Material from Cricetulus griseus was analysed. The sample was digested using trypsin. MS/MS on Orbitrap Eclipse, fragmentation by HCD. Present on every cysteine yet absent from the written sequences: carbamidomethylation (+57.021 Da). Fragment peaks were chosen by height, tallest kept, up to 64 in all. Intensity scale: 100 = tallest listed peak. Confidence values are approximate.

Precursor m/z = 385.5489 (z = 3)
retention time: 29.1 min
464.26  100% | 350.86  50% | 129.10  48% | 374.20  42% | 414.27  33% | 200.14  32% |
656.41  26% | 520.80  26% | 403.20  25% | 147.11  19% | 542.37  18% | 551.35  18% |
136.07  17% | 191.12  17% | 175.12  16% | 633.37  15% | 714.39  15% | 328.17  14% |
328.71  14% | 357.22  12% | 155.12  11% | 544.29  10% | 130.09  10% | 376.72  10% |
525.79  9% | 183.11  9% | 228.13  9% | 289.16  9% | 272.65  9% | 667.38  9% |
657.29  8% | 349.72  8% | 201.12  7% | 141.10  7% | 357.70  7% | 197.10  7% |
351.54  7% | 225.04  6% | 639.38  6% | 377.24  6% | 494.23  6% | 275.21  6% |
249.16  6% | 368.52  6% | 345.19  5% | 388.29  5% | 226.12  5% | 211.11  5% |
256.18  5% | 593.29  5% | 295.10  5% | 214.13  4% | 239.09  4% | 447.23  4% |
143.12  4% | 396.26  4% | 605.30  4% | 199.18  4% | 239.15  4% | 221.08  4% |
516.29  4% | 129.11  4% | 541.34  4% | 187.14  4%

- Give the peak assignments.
  129.11 = imm R; 175.12 = y1; 200.14 = a2; 211.11 = b2-NH3; 228.13 = b2; 289.16 = y2; 357.70 = y6++; 376.72 = b7++; 403.20 = y3; 464.26 = y8++; 516.29 = y4; 520.80 = y9++; 714.39 = y6

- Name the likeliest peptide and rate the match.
  1. NLGRPTLNNR (very high, 99%)